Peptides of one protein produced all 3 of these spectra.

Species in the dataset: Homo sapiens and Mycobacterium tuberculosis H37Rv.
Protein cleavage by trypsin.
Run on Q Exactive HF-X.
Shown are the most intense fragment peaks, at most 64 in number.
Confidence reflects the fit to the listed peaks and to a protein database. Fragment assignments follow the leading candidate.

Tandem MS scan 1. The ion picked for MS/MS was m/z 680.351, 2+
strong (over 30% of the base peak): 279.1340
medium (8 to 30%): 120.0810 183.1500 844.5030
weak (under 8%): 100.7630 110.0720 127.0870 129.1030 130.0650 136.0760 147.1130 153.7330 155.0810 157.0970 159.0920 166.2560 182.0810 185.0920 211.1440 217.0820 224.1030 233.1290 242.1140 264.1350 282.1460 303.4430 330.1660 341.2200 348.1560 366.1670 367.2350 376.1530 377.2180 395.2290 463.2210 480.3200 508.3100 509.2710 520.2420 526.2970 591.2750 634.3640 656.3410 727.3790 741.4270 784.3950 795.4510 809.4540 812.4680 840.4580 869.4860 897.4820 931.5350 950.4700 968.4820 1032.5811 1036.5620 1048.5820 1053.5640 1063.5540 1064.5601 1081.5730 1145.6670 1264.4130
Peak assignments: imm(F) = 120.0810; internal-GP-28 = 127.0870; imm(Y) = 136.0760; internal-GP = 155.0810; internal-PS-28 = 157.0970; y1 = 182.0810; a2 = 183.1500; internal-PS = 185.0920; b2 = 211.1440; internal-GPS-18 = 224.1030; internal-GPS = 242.1140; internal-PPS-18 = 264.1350; y2 = 279.1340; internal-PPS = 282.1460; y3-18 = 348.1560; y3 = 366.1670; a4 = 367.2350; b4-18 = 377.2180; b4 = 395.2290; y4 = 463.2210; a5 = 480.3200; b5 = 508.3100; internal-PPSIN = 509.2710; y5 = 520.2420; y6 = 591.2750; internal-PPSINF = 656.3410; a8 = 812.4680; b8 = 840.4580; a9 = 869.4860; b9 = 897.4820; b11-18 = 1063.5540; b11-17 = 1064.5601; b11 = 1081.5730
Candidate sequences:
1. LPPSINFAGPSPY - firm, 99%

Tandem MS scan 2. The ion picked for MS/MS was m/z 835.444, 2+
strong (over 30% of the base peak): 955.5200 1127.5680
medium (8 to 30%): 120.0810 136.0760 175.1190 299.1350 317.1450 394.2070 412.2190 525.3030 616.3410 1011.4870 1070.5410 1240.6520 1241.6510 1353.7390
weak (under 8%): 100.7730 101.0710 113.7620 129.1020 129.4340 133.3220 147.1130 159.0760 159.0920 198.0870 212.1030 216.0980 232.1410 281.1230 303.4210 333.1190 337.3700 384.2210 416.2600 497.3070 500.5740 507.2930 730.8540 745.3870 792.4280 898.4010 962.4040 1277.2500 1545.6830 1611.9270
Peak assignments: b2 = 159.0760; y1 = 175.1190; b3-18 = 198.0870; b3 = 216.0980; y2 = 232.1410; b4-18 = 299.1350; b4 = 317.1450; b5-18 = 412.2190; y4 = 416.2600; b6-18 = 525.3030; y6 = 616.3410; y7 = 745.3870; y9 = 955.5200; y10 = 1070.5410; y11 = 1127.5680; y12 = 1240.6520; y12 iso1 = 1241.6510; y13 = 1353.7390
Candidate sequences:
1. GTGTILGDPIEAEALGR - firm, 99%

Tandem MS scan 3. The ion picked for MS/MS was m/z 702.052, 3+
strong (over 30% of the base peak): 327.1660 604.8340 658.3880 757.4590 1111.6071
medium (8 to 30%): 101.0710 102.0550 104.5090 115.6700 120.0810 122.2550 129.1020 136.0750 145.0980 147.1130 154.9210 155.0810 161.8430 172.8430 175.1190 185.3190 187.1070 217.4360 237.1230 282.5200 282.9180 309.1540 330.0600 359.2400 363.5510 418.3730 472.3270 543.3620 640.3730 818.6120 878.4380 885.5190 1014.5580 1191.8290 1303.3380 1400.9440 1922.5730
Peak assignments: imm(Q) = 101.0710; imm(E) = 102.0550; internal-GP = 155.0810; y1 = 175.1190; internal-GGPP = 309.1540; internal-PTQ = 327.1660; y3 = 359.2400; y4 = 472.3270; y5 = 543.3620; y11(2+) = 604.8340; y6-18 = 640.3730; y6 = 658.3880; y7 = 757.4590; y8 = 885.5190; y9 = 1014.5580; y10 = 1111.6071
Candidate sequences:
1. AAPTQTVIGGPPEQVDAILAR - firm, 99%

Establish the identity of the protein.
Polyketide synthase Pks13 (pks13, I6X8D2, Mycobacterium tuberculosis).